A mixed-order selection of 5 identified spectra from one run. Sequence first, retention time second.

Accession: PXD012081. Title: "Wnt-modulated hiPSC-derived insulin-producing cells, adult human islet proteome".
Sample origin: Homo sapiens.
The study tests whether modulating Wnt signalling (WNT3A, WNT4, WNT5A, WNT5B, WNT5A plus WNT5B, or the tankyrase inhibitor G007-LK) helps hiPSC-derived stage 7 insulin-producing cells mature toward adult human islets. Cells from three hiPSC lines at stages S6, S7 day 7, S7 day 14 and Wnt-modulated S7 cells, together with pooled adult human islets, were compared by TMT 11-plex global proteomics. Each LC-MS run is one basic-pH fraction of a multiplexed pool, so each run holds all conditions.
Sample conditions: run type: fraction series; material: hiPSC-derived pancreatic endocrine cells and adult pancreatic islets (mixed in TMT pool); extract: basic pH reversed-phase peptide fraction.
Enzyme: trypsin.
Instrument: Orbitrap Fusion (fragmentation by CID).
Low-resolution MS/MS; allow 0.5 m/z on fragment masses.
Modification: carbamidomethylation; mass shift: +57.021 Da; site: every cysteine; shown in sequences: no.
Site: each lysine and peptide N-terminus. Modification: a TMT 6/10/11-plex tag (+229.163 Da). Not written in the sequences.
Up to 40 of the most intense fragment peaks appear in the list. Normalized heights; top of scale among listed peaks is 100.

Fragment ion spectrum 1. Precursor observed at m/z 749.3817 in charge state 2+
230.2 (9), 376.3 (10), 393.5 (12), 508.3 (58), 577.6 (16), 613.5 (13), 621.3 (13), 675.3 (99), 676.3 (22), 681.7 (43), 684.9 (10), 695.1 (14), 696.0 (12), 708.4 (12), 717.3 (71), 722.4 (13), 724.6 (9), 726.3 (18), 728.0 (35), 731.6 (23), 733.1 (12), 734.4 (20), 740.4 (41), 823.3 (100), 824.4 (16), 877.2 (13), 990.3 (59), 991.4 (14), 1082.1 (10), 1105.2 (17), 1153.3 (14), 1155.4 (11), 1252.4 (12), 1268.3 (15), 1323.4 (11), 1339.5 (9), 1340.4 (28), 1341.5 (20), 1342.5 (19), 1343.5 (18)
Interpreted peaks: b2 508.3, b3 621.3, y6 675.3, y6 iso1 676.3, b4 708.4, p-H2O++ 740.4, b5 823.3, b5 iso1 824.4, y8 877.2, y9 990.3, y9 iso1 991.4, b7 1082.1, y10 1105.2, b8 1153.3, b9 1252.4, b10 1323.4
Top candidate: YDLSDMQAVAR, very high
RT (min): 68.7

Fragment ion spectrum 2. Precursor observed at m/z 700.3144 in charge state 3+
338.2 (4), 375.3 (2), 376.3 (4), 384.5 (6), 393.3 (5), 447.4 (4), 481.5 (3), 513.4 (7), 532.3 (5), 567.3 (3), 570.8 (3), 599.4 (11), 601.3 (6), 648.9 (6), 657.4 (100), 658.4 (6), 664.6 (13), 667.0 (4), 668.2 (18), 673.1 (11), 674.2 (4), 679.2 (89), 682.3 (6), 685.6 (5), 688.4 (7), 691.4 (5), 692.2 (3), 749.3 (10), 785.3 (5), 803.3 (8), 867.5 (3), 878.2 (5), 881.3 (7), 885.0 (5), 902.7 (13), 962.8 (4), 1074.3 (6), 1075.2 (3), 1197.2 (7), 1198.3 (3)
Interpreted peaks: y2 338.2, y8++ 513.4, y4 532.3, y9++ 570.8, y10++ 599.4, b3 601.3, y11++ 648.9, y6 749.3, b5-H2O 785.3, b5 803.3, y7 878.2, b14++ 881.3, b6 902.7, b15++ 962.8
Top candidate: QGWTTVGDM[+15.9949]EGCGHYR, very high
RT (min): 30.2

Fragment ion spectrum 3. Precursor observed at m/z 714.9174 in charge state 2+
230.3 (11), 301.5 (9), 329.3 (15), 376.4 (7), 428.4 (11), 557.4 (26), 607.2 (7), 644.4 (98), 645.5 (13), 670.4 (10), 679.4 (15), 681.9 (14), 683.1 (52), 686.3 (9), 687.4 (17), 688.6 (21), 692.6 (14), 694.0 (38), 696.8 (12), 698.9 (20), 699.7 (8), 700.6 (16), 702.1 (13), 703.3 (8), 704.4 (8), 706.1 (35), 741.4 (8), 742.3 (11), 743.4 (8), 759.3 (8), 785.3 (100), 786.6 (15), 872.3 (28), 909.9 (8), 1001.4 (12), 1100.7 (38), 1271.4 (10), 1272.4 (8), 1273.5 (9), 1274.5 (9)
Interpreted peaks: b1 329.3, b2 428.4, b3 or y5 557.4, y6 644.4, y6 iso1 645.5, b4 670.4, p-H2O++ 706.1, y7-H2O 741.4, y7-NH3 742.3, y7 759.3, b5 785.3, y8 or b6 872.3, y9 1001.4, y10 1100.7
Top candidate: VVELDSPATLR, very high
RT (min): 80.9

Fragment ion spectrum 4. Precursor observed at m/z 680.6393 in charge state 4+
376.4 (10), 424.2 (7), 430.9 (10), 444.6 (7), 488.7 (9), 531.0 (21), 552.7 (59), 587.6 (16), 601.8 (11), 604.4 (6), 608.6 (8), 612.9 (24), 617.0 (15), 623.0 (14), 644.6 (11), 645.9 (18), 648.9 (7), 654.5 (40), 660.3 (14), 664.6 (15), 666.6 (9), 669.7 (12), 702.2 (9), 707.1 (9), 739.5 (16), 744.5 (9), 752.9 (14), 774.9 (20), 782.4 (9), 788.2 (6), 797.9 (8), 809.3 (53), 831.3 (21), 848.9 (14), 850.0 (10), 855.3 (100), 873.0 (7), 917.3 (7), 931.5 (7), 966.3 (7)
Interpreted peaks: y1 376.4, b8++ or y5++ 552.7, y6++ 617.0, b10++ 644.6, y14+++ 702.2, b12++ or a5 744.5, y9++ 752.9, b17+++ 782.4, y17+++ 797.9, y10++ 809.3, b14++ 873.0, y12++ 917.3
Top candidate: VASERDTDIASLQEELKK, high
RT (min): 101.6

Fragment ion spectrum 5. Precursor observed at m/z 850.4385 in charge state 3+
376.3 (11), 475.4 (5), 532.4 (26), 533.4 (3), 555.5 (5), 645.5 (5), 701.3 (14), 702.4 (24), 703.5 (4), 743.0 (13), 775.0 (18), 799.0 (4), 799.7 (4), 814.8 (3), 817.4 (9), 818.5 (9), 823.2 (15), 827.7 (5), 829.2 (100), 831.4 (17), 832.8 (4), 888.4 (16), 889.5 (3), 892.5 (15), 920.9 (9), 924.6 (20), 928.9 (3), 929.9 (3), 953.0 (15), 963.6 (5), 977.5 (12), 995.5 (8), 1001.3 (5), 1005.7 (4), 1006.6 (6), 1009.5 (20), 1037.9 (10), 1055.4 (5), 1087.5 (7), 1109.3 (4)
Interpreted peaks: y1 376.3, y2 475.4, y3 532.4, y3 iso1 533.4, b8++ 555.5, y4 645.5, b10++ 701.3, y5 702.4, y5 iso1 703.5, b11++ 775.0, y6 or b12++ 831.4, y7 888.4, y7 iso1 889.5, b14++ 924.6, b15++ 953.0, b16++ 1009.5, b17++ 1037.9, b18++ 1087.5, b8 1109.3
Top candidate: RTGYESGEYEM[+15.9949]LGEGLGVK, very high
RT (min): 78.3